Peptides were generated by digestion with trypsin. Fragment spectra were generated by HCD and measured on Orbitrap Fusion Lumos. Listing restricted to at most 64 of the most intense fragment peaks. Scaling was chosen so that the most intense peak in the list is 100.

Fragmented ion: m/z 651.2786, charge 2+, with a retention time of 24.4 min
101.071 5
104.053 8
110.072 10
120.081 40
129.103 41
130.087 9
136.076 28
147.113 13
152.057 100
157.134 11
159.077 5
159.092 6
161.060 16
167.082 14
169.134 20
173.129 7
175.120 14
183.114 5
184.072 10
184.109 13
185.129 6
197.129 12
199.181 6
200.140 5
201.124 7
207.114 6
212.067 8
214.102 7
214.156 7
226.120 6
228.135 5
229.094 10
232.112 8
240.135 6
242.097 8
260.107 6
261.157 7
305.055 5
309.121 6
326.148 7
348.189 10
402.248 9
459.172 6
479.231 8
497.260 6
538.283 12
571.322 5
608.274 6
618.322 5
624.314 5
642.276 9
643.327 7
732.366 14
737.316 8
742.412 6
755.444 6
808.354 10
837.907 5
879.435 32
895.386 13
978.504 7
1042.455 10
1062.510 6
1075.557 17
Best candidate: QMFSAEEMSNK (0.99)
Mods: none; Chemical formula: C53H84N14O20S2; Calculated monoisotopic mass: 1300.5428 Da; Precursor error: -0.1 ppm; Neutral mass: 1300.543 Da
Peak labels: 101.07 -> a1; 104.05 -> imm(M); 120.08 -> imm(F); 129.10 -> y1-18; 130.09 -> y1-17; 147.11 -> y1; 232.11 -> a2; 242.10 -> b2-18; 260.11 -> b2; 261.16 -> y2; 348.19 -> y3; 479.23 -> y4; 608.27 -> y5; 642.28 -> precursor-18^2; 737.32 -> y6; 808.35 -> y7; 895.39 -> y8; 1042.46 -> y9